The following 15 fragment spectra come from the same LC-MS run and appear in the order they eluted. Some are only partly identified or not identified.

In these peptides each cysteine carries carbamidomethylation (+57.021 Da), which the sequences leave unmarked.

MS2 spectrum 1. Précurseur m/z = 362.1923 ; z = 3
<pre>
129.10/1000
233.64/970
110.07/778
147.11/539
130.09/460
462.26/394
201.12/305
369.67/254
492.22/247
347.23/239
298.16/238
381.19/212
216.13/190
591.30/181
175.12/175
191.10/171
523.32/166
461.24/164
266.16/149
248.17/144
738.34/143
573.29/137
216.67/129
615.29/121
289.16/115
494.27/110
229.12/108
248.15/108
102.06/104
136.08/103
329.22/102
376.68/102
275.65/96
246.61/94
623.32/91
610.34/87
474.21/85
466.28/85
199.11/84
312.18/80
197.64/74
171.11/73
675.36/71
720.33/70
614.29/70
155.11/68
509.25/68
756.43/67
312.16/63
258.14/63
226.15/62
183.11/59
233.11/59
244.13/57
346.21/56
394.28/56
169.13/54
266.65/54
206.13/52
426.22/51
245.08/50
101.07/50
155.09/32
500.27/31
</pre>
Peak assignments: no assignments
Assignment: unassigned

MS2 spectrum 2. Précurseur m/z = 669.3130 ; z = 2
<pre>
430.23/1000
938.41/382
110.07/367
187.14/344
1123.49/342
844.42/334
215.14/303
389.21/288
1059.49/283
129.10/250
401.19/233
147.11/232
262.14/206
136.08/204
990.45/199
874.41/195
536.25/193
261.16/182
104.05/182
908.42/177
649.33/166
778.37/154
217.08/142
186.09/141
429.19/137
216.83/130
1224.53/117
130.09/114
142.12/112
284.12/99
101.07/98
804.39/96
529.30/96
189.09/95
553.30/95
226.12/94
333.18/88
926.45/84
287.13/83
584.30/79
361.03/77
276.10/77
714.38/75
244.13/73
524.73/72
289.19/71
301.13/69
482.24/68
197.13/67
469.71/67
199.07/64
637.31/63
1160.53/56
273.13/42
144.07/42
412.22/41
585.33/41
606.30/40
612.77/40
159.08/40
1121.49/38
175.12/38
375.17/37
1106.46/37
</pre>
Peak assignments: 147.11 (y1 +K) | 262.14 (y2 +D) | 908.42 (y8) | 429.19 (b4) | 129.10 (y1-H2O) | 130.09 (y1-NH3) | 244.13 (y2-H2O) | 375.17 (y3-H2O) | 844.42 (y8-CH4SO) | 101.07 (a2) | 401.19 (a4) | 104.05 (M immonium) | 110.07 (H immonium) | 136.08 (Y immonium)
Assignment: GAYHPVM[Oxidation]ATMDK isolated at M+1 35%; KDSDKPMM[Oxidation]AGNK 20%
Another sequence also explains some of the peaks.

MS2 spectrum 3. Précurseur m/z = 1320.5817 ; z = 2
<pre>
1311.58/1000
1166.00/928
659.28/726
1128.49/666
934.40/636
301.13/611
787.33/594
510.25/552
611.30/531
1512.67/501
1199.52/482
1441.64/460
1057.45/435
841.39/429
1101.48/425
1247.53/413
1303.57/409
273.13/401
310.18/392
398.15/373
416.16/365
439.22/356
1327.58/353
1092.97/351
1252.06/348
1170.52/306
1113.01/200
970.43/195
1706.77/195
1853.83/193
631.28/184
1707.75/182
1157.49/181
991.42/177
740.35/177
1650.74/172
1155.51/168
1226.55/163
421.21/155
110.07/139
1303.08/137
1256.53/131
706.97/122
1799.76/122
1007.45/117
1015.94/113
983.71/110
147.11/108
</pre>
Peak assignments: 147.11 (y1 +K) | 310.18 (y2 +Y) | 439.22 (y3 +E) | 510.25 (y4 +A) | 611.30 (y5 +T) | 841.39 (y7 +SE[Methyl]) | 970.43 (y8 +E) | 1155.51 (y10 +NA) | 1226.55 (y11 +A) | 1441.64 (y14 +GAS) | 1512.67 (y15 +A) | 1706.77 (y17 +GH) | 1853.83 (y18 +F) | 1113.01 (y22(2+)) | 1170.52 (y23(2+) +D) | 1252.06 (y24(2+) +Y) | 301.13 (b2 +HY) | 416.16 (b3 +D) | 659.28 (b6 +SGV) | 787.33 (b7 +Q) | 934.40 (b8 +F) | 991.42 (b9 +G) | 1128.49 (b10 +H) | 1199.52 (b11 +A) | 1256.53 (b12 +G) | 1327.58 (b13 +A) | 1799.76 (b18) | 1101.48 (b22(2+)) | 1166.00 (b23(2+) +E) | 1247.53 (b24(2+) +Y) | 421.21 (y3-H2O) | 398.15 (b3-H2O) | 1057.45 (b21-NH3(2+)) | 1092.97 (b22-NH3(2+)) | 1157.49 (b23-NH3(2+)) | 273.13 (a2) | 631.28 (a6) | 1311.58 (p-H2O(2+)) | 110.07 (H immonium)
Assignment: HYDSGVQFGHAGASANAESE[Methyl]TAEYK 70%; HYDSGVQFGHAGASANAE[Methyl]SETAEYK 5%
These differ only in where the modification sits.

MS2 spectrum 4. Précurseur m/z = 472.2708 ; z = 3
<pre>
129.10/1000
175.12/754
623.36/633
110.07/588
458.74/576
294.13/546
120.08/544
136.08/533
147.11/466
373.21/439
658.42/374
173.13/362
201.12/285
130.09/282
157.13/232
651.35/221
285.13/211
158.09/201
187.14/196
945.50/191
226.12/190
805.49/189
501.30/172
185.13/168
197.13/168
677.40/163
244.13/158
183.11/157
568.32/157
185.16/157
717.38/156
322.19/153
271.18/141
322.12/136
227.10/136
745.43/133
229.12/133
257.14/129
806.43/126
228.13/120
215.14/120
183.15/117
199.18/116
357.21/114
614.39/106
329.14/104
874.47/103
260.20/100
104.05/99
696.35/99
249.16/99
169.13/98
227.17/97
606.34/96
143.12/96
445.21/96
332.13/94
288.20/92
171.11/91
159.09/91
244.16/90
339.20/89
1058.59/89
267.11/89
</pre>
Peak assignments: 147.11 (y1 +K) | 373.21 (y3 +PE) | 614.39 (y5 +VK[Methyl]) | 745.43 (y6 +M) | 874.47 (y7 +E) | 945.50 (y8 +A) | 1058.59 (y9 +L) | 651.35 (y11(2+) +DK) | 229.12 (b2 +ID) | 357.21 (b3 +K) | 129.10 (y1-H2O) | 130.09 (y1-NH3) | 249.16 (y4-H2O(2+)) | 339.20 (b3-H2O) | 201.12 (a2) | 332.13 (internal AEM) | 445.21 (internal LAEM) | 104.05 (M immonium)
Assignment: IDKLAEMVK[Methyl]PEK 40%

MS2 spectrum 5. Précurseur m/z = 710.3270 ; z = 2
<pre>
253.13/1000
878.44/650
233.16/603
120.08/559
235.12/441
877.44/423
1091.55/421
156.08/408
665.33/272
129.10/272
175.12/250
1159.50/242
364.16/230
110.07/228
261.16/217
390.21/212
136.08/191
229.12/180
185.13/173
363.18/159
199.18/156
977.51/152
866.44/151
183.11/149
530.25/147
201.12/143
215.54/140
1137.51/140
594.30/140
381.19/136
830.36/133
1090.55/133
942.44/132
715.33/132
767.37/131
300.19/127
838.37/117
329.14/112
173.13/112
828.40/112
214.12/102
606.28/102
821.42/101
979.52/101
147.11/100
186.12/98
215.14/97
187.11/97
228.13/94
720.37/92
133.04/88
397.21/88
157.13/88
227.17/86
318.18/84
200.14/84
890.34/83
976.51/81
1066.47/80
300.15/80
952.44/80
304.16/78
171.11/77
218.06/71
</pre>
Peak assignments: 156.08 (y1 +H) | 253.13 (y2 +P) | 381.19 (y3 +Q) | 594.30 (y5 +NV) | 665.33 (y6 +A) | 828.40 (y7 +Y) | 942.44 (y8 +N) | 1159.50 (y10 +GC) | 261.16 (b2 +LF) | 318.18 (b3 +G) | 235.12 (y2-H2O) | 363.18 (y3-H2O) | 364.16 (y3-NH3) | 233.16 (a2) | 110.07 (H immonium) | 120.08 (F immonium) | 133.04 (C(cam) immonium) | 136.08 (Y immonium)
Assignment: LFGCNYANVQPH 99%
Formula: C63H90N18O18S; Error: -0.5 ppm; Cleavage: one end was not made by the enzyme; Order not fixed by the main ion series: L1-F2, N8-V9

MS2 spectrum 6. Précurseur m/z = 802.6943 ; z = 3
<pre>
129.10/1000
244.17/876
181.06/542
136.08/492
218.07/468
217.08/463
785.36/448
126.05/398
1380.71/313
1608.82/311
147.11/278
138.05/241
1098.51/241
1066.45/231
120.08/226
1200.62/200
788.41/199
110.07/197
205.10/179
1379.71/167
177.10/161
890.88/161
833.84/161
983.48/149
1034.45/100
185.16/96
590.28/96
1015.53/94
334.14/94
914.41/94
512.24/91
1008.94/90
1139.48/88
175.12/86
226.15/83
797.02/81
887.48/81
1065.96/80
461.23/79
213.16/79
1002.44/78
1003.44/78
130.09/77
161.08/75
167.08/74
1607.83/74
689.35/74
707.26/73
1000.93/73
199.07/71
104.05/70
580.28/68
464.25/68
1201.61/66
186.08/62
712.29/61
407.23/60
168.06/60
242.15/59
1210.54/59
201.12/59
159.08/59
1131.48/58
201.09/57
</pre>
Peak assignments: 147.11 (y1 +K) | 244.17 (y2 +P) | 407.23 (y3 +Y) | 464.25 (y4 +G) | 983.48 (y9) | 1098.51 (y10 +N[Deamidated]) | 1065.96 (y18(2+)) | 1139.48 (y19(2+) +F) | 914.41 (b7) | 712.29 (b11(2+)) | 833.84 (b14(2+) +GGE) | 129.10 (y1-H2O) | 130.09 (y1-NH3) | 226.15 (y2-H2O) | 1034.45 (b8-NH3) | 797.02 (p-NH3(3+)) | 104.05 (M immonium) | 110.07 (H immonium) | 120.08 (F immonium) | 136.08 (Y immonium)
Assignment: KFDMTQYHEQN[Deamidated]GGELYGYPK 99%
Formula: C108H152N26O35S; Error: -1.0 ppm; Order not fixed by the main ion series: D3-Y7, H8-Q10, G12-E14, L15-Y16

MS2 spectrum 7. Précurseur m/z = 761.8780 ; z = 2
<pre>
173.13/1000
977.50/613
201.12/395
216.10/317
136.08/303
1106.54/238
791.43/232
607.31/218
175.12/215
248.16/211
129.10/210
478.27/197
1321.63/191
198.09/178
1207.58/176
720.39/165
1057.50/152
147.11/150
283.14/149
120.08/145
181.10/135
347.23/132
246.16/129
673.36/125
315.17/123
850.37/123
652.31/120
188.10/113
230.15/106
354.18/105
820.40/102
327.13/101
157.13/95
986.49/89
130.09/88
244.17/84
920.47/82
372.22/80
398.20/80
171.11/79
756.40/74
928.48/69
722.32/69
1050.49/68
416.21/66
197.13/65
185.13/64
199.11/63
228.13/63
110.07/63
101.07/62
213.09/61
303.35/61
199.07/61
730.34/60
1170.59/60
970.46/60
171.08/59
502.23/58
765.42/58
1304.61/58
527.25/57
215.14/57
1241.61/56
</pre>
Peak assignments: 147.11 (y1 +K) | 248.16 (y2 +T) | 347.23 (y3 +V) | 478.27 (y4 +M) | 607.31 (y5 +E) | 720.39 (y6 +I) | 791.43 (y7 +A) | 920.47 (y8 +E) | 977.50 (y9 +G) | 1106.54 (y10 +E) | 1207.58 (y11 +T) | 1321.63 (y12 +N) | 201.12 (b2 +SI) | 315.17 (b3 +N) | 416.21 (b4 +T) | 129.10 (y1-H2O) | 130.09 (y1-NH3) | 230.15 (y2-H2O) | 1304.61 (y12-NH3) | 652.31 (y12-H2O(2+)) | 398.20 (b4-H2O) | 527.25 (b5-H2O) | 173.13 (a2) | 157.13 (internal AI-CO) | 185.13 (internal AI) | 188.10 (internal NT-CO) | 198.09 (internal NT-H2O) | 216.10 (internal NT) | 228.13 (internal IN)
Assignment: SINTEGEAIEMVTK isolated at M+1 99%
Formula: C63H108N16O25S; Order not fixed by the main ion series: S1-I2

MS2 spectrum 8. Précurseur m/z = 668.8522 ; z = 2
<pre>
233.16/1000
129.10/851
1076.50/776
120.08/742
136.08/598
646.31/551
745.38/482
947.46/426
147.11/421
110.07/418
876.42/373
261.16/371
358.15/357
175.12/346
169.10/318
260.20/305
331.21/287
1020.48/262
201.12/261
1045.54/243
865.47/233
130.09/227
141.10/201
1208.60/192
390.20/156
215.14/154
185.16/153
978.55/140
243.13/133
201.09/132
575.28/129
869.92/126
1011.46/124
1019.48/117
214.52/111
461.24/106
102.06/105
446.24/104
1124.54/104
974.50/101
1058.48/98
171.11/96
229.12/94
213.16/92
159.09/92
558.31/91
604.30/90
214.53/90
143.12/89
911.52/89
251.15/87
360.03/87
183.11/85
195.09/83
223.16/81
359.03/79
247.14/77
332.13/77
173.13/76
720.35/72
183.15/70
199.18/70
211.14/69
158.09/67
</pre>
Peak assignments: no assignments
Assignment: not identified

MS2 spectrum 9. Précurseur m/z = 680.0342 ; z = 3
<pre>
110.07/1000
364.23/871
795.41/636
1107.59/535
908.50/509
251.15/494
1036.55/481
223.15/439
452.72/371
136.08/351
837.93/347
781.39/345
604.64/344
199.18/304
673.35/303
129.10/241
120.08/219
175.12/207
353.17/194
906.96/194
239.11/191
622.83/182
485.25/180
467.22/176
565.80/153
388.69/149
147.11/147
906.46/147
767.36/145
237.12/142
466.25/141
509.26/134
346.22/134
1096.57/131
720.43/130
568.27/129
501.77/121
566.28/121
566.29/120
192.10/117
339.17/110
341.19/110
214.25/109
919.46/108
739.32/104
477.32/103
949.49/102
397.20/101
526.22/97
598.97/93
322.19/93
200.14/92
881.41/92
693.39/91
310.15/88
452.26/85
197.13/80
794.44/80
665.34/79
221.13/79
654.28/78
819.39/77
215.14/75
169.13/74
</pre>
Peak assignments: 147.11 (y1 +K) | 794.44 (y8) | 1036.55 (y10 +EI) | 1107.59 (y11 +A) | 906.96 (y17(2+)) | 353.17 (b6(2+)) | 466.25 (b8(2+) +IL) | 501.77 (b9(2+) +A) | 566.29 (b10(2+) +E) | 622.83 (b11(2+) +I) | 129.10 (y1-H2O) | 120.08 (F immonium)
Assignment: KPKEPSILAEISGIVSFGK with a calcium ion in place of two protons (+37.947 Da) (unlocalised) 40%

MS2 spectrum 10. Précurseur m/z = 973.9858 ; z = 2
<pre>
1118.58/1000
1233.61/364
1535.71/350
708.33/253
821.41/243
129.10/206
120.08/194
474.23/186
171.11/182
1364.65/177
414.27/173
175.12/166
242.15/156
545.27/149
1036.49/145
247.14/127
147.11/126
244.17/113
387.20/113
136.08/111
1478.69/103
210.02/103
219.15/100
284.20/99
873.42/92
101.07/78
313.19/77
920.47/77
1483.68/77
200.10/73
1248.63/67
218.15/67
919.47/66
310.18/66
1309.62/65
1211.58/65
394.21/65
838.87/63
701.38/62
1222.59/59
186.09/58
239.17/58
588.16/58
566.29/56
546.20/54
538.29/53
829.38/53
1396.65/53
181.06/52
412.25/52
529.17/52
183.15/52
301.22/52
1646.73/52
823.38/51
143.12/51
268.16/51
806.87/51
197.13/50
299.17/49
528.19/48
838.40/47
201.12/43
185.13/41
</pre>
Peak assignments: no assignments
Assignment: no reliable match

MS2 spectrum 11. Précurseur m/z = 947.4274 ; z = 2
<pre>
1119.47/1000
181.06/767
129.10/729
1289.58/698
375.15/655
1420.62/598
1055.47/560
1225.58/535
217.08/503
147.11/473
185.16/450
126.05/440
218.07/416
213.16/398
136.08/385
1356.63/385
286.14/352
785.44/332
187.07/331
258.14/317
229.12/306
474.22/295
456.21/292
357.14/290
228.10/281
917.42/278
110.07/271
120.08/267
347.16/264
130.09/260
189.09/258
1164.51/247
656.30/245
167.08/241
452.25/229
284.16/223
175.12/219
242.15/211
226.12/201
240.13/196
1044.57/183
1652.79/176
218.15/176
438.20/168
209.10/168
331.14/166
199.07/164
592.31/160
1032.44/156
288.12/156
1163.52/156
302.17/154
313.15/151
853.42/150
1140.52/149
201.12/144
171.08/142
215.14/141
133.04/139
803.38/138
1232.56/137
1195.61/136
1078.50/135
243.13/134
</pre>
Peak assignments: 147.11 (y1 +K) | 218.15 (y2 +A) | 452.25 (y4 +SF) | 656.30 (y6 +GM[Oxidation]) | 803.38 (y7 +F) | 917.42 (y8 +N) | 1032.44 (y9 +D) | 1119.47 (y10 +S) | 1232.56 (y11 +I) | 1289.58 (y12 +G) | 1420.62 (y13 +M) | 189.09 (b2 +ST) | 375.15 (b4 +GE) | 474.22 (b5 +V) | 129.10 (y1-H2O) | 130.09 (y1-NH3) | 201.12 (y2-NH3) | 592.31 (y6-CH4SO) | 853.42 (y8-CH4SO) | 1055.47 (y10-CH4SO) | 1225.58 (y12-CH4SO) | 1356.63 (y13-CH4SO) | 171.08 (b2-H2O) | 228.10 (b3-H2O) | 357.14 (b4-H2O) | 456.21 (b5-H2O) | 347.16 (a4) | 240.13 (internal GIS-H2O) | 258.14 (internal GIS) | 286.14 (internal GEV) | 288.12 (internal TGE) | 120.08 (F immonium)
Assignment: STGEVMGISDNFGM[Oxidation]SFAK 90%
Formula: C80H124N20O29S2; Error: +6.2 ppm; Order not fixed by the main ion series: S1-T2, G3-E4, G13-M14, S15-F16

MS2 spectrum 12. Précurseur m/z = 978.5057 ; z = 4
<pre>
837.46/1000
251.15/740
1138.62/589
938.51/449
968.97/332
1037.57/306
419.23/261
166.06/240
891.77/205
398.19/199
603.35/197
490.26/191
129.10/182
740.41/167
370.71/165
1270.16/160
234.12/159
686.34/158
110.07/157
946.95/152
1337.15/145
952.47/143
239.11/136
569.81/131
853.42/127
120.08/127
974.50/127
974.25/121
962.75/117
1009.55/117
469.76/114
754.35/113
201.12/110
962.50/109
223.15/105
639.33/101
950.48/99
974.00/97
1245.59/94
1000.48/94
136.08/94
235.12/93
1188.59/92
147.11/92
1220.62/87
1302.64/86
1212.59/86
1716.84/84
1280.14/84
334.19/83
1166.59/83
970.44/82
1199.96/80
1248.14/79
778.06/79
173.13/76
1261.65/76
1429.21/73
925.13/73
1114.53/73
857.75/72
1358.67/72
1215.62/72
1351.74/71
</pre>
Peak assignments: 147.11 (y1 +K) | 490.26 (y5) | 603.35 (y6 +L) | 740.41 (y7 +H) | 370.71 (y7(2+)) | 837.46 (y8 +P) | 419.23 (y8(2+)) | 938.51 (y9 +T) | 469.76 (y9(2+)) | 1037.57 (y10 +V) | 1138.62 (y11 +T) | 569.81 (y11(2+)) | 1351.74 (y13 +NV) | 1009.55 (y19(2+)) | 1270.16 (y24(2+)) | 1220.62 (y34(3+)) | 251.15 (b2 +IH) | 398.19 (b3 +M[Oxidation]) | 639.33 (b6 +AGI) | 754.35 (b7 +D) | 853.42 (b8 +V) | 1000.48 (b9 +F) | 1114.53 (b10 +N) | 686.34 (b12(2+) +KE) | 946.95 (b17(2+)) | 1280.14 (b23(2+)) | 1337.15 (b24(2+) +N) | 891.77 (b24(3+)) | 129.10 (y1-H2O) | 1261.65 (y24-NH3(2+)) | 334.19 (b3-CH4SO) | 223.15 (a2) | 974.00 (p-NH3(4+)) | 173.13 (internal VT-CO) | 201.12 (internal VT) | 235.12 (internal HP) | 110.07 (H immonium) | 120.08 (F immonium) | 974.25 (p-NH3(4+) iso1) | 974.50 (p-NH3(4+) iso2)
Assignment: IHM[Oxidation]AGIDVFNKEPATDHPLLDLDNVTVTPHLGANTK isolated at M+1 99%
Formula: C172H273N47O55S; Order not fixed by the main ion series: I1-H2, A4-I6, K11-E12, P13-H17, P18-D23, G32-T35

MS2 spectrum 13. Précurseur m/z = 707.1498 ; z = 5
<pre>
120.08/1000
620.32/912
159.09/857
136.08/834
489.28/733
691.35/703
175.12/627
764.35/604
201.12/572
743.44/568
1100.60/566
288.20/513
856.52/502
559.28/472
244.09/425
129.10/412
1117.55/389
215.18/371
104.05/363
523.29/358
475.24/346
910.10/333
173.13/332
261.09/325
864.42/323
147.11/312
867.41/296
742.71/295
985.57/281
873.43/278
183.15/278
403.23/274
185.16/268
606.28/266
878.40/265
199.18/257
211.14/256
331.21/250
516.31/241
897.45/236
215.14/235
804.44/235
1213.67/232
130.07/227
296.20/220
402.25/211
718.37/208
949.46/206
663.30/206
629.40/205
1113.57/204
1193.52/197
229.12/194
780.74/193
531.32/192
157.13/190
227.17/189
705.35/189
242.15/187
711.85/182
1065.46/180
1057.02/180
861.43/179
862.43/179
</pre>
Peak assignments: 175.12 (y1 +R) | 331.21 (y3 +GV) | 402.25 (y4 +A) | 489.28 (y5 +S) | 620.32 (y6 +M) | 691.35 (y7 +A) | 804.44 (y8 +I) | 1057.02 (y19(2+)) | 1113.57 (y20(2+) +I) | 742.71 (y20(3+)) | 861.43 (y23(3+) +DQI) | 475.24 (b4) | 606.28 (b5 +M) | 663.30 (b6 +G) | 764.35 (b7 +T) | 1065.46 (b9 +WD) | 867.41 (b22(3+)) | 910.10 (b23(3+) +Q) | 229.12 (b4-H2O(2+)) | 173.13 (internal SL-CO) | 199.18 (internal II-CO) | 201.12 (internal SL) | 227.17 (internal II) | 242.15 (internal QI) | 244.09 (internal DQ) | 104.05 (M immonium) | 120.08 (F immonium) | 159.09 (W immonium)
Assignment: RGNFMGTWDQIIVNSLR[Methyl]EEH[Oxidation]DAQIAMSAGVR 40%

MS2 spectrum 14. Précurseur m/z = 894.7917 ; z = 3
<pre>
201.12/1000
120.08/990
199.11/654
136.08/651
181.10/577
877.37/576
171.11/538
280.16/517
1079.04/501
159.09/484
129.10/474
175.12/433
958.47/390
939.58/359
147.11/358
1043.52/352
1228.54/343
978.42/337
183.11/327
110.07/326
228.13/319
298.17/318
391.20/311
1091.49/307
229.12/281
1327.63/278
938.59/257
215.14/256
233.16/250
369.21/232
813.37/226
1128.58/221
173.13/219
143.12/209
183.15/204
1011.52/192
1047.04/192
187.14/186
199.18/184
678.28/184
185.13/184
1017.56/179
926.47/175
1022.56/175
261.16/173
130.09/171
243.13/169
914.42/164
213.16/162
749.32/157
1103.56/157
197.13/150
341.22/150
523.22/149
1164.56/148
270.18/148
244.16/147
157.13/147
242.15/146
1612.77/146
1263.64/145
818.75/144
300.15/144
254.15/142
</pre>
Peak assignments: 147.11 (y1 +K) | 978.42 (y8) | 1091.49 (y9 +L) | 1327.63 (y11 +VH) | 1612.77 (y13 +WV) | 958.47 (y16(2+) +GFV) | 1043.52 (y18(2+) +GL) | 1079.04 (y19(2+) +A) | 1128.58 (y20(2+) +V) | 818.75 (y22(3+) +PT) | 229.12 (b2 +EV) | 129.10 (y1-H2O) | 130.09 (y1-NH3) | 201.12 (a2) | 298.17 (a3) | 228.13 (internal VAG) | 242.15 (internal AGL) | 341.22 (internal VAGL) | 369.21 (internal PTVA) | 110.07 (H immonium) | 120.08 (F immonium) | 159.09 (W immonium)
Assignment: EVPTVAGLGFVWVVHLPPQENLDK, carrying a calcium ion in place of two protons (+37.947 Da) at an undetermined site 40%

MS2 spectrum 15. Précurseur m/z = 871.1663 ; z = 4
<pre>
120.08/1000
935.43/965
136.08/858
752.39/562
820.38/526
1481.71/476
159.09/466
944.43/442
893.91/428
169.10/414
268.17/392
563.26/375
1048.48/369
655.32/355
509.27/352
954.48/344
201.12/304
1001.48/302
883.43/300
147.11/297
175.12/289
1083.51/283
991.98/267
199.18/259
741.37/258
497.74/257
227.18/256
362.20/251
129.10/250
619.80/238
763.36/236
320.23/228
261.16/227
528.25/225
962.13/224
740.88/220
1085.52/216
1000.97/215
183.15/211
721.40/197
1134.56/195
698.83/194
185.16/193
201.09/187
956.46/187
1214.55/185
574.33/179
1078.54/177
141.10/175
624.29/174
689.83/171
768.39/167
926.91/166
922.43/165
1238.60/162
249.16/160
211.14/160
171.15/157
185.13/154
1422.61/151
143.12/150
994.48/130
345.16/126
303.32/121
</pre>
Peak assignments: 147.11 (y1 +K) | 261.16 (y2 +N) | 362.20 (y3 +T) | 509.27 (y4 +F) | 752.39 (y7 +GSV) | 883.43 (y8 +M) | 954.48 (y9 +A) | 1083.51 (y10 +E) | 1214.55 (y11 +M) | 1481.71 (y14 +PAV) | 741.37 (y14(2+)) | 956.46 (y26(3+)) | 497.74 (b8(2+)) | 563.26 (b9(2+) +M) | 1238.60 (b10 +I) | 619.80 (b10(2+)) | 655.32 (b11(2+) +A) | 698.83 (b12(2+) +S) | 763.36 (b13(2+) +E) | 820.38 (b14(2+) +N) | 893.91 (b15(2+) +F) | 944.43 (b16(2+) +T) | 1000.97 (b17(2+) +L) | 1134.56 (b20(2+) +PAV) | 129.10 (y1-H2O) | 689.83 (b12-H2O(2+)) | 935.43 (b16-H2O(2+)) | 991.98 (b17-H2O(2+)) | 141.10 (internal PA-CO) | 169.10 (internal PA) | 183.15 (internal LP-CO) | 185.13 (internal IA) | 201.09 (internal EA) | 211.14 (internal LP) | 268.17 (internal PAV) | 528.25 (internal PAVME) | 120.08 (F immonium) | 1001.48 (b17(2+) iso1)
Assignment: ERQSNHLEMIASENFTLPAVMEAMGSVFTNK 99%
Formula: C149H237N41O49S3; Error: -3.3 ppm; Cleavage: one end was not made by the enzyme; Order not fixed by the main ion series: E1-N5, H6-E8, P18-V20, G25-V27

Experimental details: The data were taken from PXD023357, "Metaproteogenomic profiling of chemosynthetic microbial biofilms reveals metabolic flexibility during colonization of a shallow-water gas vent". Recorded for this sample: organism: microbial mat metagenome (Epsilon- and Gammaproteobacteria); material: filamentous microbial biofilm; setting: shallow-water marine gas vent, about 3 m depth; extract: total protein, Laemmli buffer and urea, in-gel trypsin digest; method: label-free nanoLC-MS/MS, C18, Q Exactive HF, data-dependent acquisition. For digestion, trypsin was used.